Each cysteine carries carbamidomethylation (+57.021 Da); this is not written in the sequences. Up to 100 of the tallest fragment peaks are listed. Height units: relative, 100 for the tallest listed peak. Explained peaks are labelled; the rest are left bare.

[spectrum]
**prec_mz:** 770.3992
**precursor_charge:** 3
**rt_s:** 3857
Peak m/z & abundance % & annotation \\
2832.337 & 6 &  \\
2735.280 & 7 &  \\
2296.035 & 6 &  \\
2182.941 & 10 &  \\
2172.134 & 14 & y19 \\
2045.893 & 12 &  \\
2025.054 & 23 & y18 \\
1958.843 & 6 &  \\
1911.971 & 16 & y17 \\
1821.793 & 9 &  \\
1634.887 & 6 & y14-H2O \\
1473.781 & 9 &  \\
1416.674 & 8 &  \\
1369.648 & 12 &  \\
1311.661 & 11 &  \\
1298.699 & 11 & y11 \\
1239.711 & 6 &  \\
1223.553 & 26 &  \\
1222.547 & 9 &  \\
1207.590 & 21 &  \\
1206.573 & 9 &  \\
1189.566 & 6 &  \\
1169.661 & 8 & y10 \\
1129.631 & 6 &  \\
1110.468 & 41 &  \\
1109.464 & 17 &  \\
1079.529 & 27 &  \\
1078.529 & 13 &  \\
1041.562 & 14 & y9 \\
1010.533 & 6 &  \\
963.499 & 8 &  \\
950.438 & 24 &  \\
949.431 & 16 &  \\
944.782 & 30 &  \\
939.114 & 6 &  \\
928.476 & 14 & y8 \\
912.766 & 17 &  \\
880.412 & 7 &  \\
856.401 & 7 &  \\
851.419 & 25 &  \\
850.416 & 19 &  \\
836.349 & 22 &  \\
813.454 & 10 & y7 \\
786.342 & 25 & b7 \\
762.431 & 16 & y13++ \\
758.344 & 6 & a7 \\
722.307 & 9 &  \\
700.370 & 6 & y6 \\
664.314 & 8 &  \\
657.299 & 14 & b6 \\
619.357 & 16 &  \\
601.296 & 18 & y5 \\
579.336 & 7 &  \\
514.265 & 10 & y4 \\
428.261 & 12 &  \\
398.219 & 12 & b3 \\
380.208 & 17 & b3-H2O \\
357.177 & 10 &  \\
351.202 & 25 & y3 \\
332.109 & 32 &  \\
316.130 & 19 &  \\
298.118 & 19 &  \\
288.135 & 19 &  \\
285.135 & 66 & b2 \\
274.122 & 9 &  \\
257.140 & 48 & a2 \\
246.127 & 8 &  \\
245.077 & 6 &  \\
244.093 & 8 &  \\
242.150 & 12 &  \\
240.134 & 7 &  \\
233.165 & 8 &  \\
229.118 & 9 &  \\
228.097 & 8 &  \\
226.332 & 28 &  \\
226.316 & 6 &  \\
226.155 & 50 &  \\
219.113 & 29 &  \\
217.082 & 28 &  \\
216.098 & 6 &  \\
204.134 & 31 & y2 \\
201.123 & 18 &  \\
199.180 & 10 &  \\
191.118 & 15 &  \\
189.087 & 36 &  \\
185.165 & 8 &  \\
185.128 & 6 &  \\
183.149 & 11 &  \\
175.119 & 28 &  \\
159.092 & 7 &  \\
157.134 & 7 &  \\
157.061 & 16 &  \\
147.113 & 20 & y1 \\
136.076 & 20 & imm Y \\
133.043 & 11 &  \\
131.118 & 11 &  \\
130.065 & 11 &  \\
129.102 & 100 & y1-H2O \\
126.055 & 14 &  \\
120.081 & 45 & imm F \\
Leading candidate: HFISGDEPKEKLDLVSYFGK (99%)
PTMs: none
Chemical formula: C107H161N25O32
Mass error: +0.8 ppm
Explained intensity: 36%
Cleavages seen: 16 of 19
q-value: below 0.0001
Precursor neutral mass: 2308.176 Da
Looks chimeric with: SEDLSTGVPKPPAASILHSHSYSDEFGPSGTDFTRR, charge 5, m/z 769.97; its peaks: y1 175.119, b2 217.082, b3 332.109, y4 579.336, y12 1369.648, y16 1821.793, y18 2045.893, y19 2182.941, y20 2296.035, y25 2735.280, y26 2832.337

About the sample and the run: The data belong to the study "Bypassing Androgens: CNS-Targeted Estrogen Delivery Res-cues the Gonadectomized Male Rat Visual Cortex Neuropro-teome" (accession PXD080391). Sample from Rattus norvegicus. Sample conditions: strain: Brown Norway; material: visual cortex; treatment: orchiectomy. Protease used: trypsin. Acquired on Orbitrap Exploris 480.